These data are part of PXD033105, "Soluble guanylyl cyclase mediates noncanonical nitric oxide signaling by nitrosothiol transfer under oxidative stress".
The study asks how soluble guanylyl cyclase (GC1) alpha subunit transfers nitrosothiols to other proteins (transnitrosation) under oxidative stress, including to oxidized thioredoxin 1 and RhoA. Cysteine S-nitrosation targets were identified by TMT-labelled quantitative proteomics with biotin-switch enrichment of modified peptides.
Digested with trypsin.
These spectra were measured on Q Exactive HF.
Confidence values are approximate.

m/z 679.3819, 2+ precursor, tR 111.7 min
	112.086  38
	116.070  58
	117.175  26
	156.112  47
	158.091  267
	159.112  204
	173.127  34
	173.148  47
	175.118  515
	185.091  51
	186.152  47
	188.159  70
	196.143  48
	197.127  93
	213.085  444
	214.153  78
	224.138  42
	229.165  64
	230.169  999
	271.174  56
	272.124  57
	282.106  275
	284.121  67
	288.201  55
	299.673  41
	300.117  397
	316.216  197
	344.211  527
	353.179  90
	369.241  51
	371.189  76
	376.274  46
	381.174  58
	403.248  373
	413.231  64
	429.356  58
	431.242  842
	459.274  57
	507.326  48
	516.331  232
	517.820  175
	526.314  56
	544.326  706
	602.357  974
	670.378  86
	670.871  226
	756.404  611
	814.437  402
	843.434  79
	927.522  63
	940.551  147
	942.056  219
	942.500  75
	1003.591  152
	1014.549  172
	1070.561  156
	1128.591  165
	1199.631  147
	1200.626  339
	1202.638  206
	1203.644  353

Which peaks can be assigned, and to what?
ion	m/z
y1 +R	175.118
y2 +I	288.201
y5 +SVQ	602.357
y7 +PD	814.437
y8 +L	927.522
y9 +S	1014.549
b1 +[+229.1629]-N	344.211
b2 +S	431.242
b3 +L	544.326
b5 +PD	756.404
b6 +S	843.434
b7 +V	942.500
b8 +Q	1070.561
y1-NH3	158.091
y2-NH3	271.174
b2-H2O	413.231
b3-H2O	526.314
a1	316.216
a2	403.248
a3	516.331
p-H2O^2+	670.378
p-NH3^2+	670.871
internal PD-CO	185.091
internal PD	213.085
internal PDS-H2O	282.106
internal PDS	300.117
R-NH3 immonium	112.086
tag ion	230.169

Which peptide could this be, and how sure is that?
[+229.1629]-NSLPDSVQIR, 0.99

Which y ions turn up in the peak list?
y1, y2, y5, y7, y8 and y9.

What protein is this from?
Eukaryotic translation initiation factor 6 (Eif6, O55135, Mus musculus), residues 86 to 95; it is shared, with other genes numbering 1.

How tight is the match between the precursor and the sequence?
The error is -5.3 ppm, given a calculated m/z of 679.3855.

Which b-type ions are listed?
b1, b2, b3, b5, b6, b7 and b8.